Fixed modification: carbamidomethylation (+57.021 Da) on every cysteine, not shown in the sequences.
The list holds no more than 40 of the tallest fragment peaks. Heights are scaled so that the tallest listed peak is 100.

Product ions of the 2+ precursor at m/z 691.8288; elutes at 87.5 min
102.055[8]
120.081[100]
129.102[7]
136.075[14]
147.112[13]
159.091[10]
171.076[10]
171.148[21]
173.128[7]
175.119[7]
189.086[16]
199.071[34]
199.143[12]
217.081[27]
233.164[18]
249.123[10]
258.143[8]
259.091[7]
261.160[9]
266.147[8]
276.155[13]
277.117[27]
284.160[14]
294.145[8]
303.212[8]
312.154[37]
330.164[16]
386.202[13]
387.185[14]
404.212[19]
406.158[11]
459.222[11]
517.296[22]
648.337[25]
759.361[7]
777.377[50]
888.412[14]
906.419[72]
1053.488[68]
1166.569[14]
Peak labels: 120.08 (imm(F)) | 906.42 (y7) | 1053.49 (y8) | 777.38 (y6) | 312.15 (b3-H2O) | 199.07 (b2-H2O) | 277.12 (internal FE) | 217.08 (b2) | 648.34 (y5) | 517.30 (y4) | 404.21 (y3) | 233.16 (internal LF-CO) | 189.09 (a2) | 330.16 (b3) | 888.41 (y7-H2O) | 1166.57 (y9) | 387.19 (y3-NH3) | 386.20 (y3-H2O) | 276.16 (y2) | 147.11 (y1) | 459.22 (b4-H2O) | 406.16 (internal FEE) | 249.12 (internal FE-CO) | 261.16 (internal LF) | 102.06 (a1) | 258.14 (y2-H2O) | 129.10 (y1-H2O) | 759.36 (y6-H2O) | 259.09 (internal EE)
Interpretation: ESLFEEMLQEK - 0.99
Modifications: none; Intensity explained: 85%; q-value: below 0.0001; Source protein: GED domain-containing protein (AXG93_2415s1640, A0A176VWB4); Species: Marchantia polymorpha; Order not fixed by the main ion series: E1-S2

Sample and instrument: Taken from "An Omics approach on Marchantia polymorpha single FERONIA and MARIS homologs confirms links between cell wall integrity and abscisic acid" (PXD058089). Organism: Marchantia polymorpha. Recorded for this sample: run type: fraction series; material: thallus with rhizoids; pooled conditions: Tak-1, Tak-2, Mpfer-1, Mpmri-1; extract: strong cation exchange fractionation; fraction: SCX fraction 8. The protein sample was treated with trypsin for digestion. These are HCD spectra acquired on Q Exactive Plus.